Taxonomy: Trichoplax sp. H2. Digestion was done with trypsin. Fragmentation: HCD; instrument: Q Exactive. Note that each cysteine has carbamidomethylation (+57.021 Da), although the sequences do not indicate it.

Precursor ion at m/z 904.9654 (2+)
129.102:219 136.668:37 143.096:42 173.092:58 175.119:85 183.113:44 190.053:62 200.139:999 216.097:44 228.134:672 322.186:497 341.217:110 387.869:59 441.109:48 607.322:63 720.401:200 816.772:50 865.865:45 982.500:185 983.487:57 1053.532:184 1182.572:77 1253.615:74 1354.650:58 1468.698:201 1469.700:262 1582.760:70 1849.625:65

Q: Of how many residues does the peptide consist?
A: Residues: 16.

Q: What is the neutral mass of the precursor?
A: It comes to 1807.916 Da, via (m/z − 1.00728) × 2.

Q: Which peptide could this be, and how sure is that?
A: NIINTAEAFDLGLDFR [very high]

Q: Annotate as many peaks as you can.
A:
175.119,y1 +R
322.186,y2 +F
607.322,y5 +GLD
720.401,y6 +L
982.500,y8 +FD
1053.532,y9 +A
1182.572,y10 +E
1253.615,y11 +A
1354.650,y12 +T
1468.698,y13 +N
228.134,b2 +NI
341.217,b3 +I
1469.700,b14-H2O
200.139,a2
173.092,int(TA)
216.097,int(NT)

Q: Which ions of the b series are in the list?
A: b2 and b3.